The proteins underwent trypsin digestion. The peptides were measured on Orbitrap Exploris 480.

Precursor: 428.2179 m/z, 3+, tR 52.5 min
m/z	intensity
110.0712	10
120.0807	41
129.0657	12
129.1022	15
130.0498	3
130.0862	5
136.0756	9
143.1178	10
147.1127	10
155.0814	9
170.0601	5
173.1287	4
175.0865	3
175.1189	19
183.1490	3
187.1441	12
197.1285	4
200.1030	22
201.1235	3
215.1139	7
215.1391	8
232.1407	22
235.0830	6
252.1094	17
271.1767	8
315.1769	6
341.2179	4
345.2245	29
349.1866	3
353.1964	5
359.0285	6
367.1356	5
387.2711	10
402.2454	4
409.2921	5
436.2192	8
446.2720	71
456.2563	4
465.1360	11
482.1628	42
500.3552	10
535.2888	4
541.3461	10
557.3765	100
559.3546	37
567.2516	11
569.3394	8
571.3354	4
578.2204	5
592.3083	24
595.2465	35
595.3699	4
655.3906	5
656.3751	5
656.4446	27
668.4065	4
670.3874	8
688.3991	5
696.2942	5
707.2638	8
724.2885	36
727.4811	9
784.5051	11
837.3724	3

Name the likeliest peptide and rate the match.
1. NHDDLELTIGR (almost certain)

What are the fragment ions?
110.0712 -> imm(H), 175.1189 -> y1, 187.1441 -> internal-LT-CO, 197.1285 -> internal-LT-H2O, 215.1139 -> y2-NH3, 215.1391 -> internal-LT, 232.1407 -> y2, 235.0830 -> b2-NH3, 252.1094 -> b2, 271.1767 -> y5-H2O^2, 345.2245 -> y3, 367.1356 -> b3, 446.2720 -> y4, 465.1360 -> b4-NH3, 482.1628 -> b4, 541.3461 -> y5-H2O, 559.3546 -> y5, 567.2516 -> a5, 578.2204 -> b5-NH3, 595.2465 -> b5, 670.3874 -> y6-H2O, 688.3991 -> y6, 696.2942 -> a6, 707.2638 -> b6-NH3, 724.2885 -> b6, 837.3724 -> b7